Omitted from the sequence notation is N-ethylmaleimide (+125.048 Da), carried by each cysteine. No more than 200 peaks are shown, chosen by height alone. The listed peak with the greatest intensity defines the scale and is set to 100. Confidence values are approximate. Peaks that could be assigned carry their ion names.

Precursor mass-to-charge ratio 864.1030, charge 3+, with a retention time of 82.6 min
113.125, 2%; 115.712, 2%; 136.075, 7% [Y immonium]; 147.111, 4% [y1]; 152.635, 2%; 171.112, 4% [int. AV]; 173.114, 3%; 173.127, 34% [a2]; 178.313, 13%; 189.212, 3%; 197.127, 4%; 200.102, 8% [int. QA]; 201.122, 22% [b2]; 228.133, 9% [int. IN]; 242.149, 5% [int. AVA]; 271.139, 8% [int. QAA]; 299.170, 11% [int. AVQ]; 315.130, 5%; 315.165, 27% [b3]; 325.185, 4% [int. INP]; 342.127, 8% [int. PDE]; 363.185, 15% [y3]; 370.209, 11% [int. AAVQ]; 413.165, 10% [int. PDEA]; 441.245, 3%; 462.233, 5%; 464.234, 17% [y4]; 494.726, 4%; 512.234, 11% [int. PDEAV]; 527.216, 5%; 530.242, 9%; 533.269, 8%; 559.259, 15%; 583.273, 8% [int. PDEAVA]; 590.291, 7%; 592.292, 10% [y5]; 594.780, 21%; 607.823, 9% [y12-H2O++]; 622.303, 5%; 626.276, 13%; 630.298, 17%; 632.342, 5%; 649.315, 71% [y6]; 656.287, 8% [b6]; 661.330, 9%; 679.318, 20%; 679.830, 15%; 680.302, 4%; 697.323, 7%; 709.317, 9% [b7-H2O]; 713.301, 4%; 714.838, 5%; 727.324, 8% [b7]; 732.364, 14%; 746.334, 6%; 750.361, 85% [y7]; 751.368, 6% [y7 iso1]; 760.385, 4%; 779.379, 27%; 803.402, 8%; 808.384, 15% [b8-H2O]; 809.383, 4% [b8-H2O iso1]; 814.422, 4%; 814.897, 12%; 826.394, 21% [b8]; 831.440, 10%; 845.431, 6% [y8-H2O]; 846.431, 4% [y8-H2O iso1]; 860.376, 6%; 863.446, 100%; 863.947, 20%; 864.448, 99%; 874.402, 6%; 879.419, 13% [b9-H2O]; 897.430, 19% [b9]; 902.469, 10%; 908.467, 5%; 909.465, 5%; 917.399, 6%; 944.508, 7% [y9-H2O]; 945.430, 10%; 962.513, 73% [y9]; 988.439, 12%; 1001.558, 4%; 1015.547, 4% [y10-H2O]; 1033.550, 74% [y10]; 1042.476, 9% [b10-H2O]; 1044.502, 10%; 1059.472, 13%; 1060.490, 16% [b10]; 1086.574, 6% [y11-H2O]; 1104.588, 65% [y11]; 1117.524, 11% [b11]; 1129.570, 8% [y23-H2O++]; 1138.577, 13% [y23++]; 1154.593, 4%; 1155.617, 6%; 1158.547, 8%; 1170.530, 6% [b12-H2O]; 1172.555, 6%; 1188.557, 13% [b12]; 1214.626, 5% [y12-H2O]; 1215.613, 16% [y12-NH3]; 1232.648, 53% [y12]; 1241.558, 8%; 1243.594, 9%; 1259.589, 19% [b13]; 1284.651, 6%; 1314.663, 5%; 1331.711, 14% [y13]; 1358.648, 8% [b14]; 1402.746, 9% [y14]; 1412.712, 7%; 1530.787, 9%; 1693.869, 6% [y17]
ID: SINPDEAVAYGAAVQAAVLTGQTSEK
Est. probability: 99%
Modifications: none
Formula: C111H180N30O41
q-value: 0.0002
Stretches of unproven order: S1-I2, P4-E6, V18-L19, S24-E25

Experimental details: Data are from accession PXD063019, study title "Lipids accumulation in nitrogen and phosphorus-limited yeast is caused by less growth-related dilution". Species listed for the study: Yarrowia lipolytica and Rhodotorula toruloides. Cleaved with trypsin. Which fragmentation method? HCD.